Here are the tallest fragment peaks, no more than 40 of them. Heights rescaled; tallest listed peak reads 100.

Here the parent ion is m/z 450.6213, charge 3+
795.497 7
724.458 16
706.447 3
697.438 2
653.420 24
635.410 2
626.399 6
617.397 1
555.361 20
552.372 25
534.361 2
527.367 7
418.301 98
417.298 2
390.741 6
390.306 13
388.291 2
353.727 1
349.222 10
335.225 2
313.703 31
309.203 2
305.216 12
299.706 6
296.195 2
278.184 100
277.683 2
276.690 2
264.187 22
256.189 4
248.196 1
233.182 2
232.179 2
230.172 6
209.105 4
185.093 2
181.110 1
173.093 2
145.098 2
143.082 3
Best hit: [TMTpro]-LHAATTK[TMTpro] - very strong, 98%
Modified residues: a TMTpro tag on the N-terminus and a TMTpro tag on K7
Share of listed intensity explained: 87%
Bond coverage: 5 of 6
Species: Mus musculus
Precursor neutral mass: 1348.842 Da
Fragment annotation:
y2	552.372
y2^2	276.690
y3	653.420
y4	724.458
y5	795.497
b1	418.301
b2	555.361
b2^2	278.184
b3	626.399
b3^2	313.703
b4	697.438
b4^2	349.222
y2-H2O	534.361
y3-H2O	635.410
y4-H2O	706.447
y4-H2O^2	353.727
b5-H2O^2	390.741
a1	390.306
a2	527.367
int. AA	143.082
int. AT-CO	145.098
int. AT	173.093
int. HA-CO	181.110
int. HA	209.105
tag ion	305.216

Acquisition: In terms of species, the sample is from Mus musculus. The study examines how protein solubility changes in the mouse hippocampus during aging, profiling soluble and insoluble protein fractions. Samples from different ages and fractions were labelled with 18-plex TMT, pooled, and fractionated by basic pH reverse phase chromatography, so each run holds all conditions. Recorded for this sample: run type: fraction series; material: hippocampus; fraction: 7. Digestion enzyme: trypsin. MS2 spectra: HCD, acquired on Orbitrap Exploris 480.